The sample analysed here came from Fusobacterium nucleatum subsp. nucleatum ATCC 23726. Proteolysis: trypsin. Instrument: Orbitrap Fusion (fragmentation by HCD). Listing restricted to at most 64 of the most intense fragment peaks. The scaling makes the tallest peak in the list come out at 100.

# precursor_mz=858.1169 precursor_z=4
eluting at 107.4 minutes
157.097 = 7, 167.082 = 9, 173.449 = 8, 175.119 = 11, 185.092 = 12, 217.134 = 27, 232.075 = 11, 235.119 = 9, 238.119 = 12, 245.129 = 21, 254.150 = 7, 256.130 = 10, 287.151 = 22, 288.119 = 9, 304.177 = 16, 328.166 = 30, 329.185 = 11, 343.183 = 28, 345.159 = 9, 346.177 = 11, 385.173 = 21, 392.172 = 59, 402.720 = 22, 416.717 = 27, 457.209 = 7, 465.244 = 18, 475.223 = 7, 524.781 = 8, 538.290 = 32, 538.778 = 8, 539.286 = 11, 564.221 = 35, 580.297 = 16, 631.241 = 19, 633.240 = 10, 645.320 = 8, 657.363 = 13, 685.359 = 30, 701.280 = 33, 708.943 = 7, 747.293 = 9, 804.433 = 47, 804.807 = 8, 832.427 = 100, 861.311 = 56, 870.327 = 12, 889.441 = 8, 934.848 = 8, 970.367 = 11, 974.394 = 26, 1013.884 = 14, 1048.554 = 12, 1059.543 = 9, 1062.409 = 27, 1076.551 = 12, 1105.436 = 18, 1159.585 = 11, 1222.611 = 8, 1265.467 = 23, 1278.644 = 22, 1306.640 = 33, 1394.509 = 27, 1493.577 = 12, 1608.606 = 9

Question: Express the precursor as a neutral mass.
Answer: Result 3428.438 Da; calc: (m/z − 1.00728) × 4.

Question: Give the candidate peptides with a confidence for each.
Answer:
* FRPHFFPFTEPSAEMDVEC[Carbamidomethyl]MIC[Carbamidomethyl]HGDGC[Carbamidomethyl]R: 99%

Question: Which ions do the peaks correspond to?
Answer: 175.119 y1, 392.172 y3, 564.221 y5, 701.280 y6, 861.311 y7, 974.394 y8, 1105.436 y9, 1265.467 y10, 633.240 y10++, 1394.509 y11, 1493.577 y12, 747.293 y12++, 1608.606 y13, 804.807 y13++, 870.327 y14++, 934.848 y15++, 970.367 y16++, 1013.884 y17++, 1062.409 y18++, 304.177 b2, 538.290 b4, 685.359 b5, 343.183 b5++, 832.427 b6, 416.717 b6++, 465.244 b7++, 1076.551 b8, 538.778 b8++, 1306.640 b10, 287.151 b2-NH3, 1159.585 b9-H2O, 580.297 b9-H2O++, 657.363 a5, 804.433 a6, 1048.554 a8, 1278.644 a10, 157.097 internal-PS-CO, 167.082 internal-PS-H2O, 185.092 internal-PS, 217.134 internal-FP-CO, 235.119 internal-PH, 238.119 internal-PSA-H2O, 245.129 internal-FP, 256.130 internal-PSA, 288.119 internal-SAE, 328.166 internal-PFT-H2O, 346.177 internal-PFT, 385.173 internal-EPSA, 475.223 internal-PFTE, 631.241 internal-PSAEMD
Another precursor seems to contribute: AC[Carbamidomethyl]LFYGLGADGTVGANK, 2+, precursor 857.42. Ions: 232.075 b2, 345.159 b3, 889.441 y10, 1059.543 y12, 1222.611 y13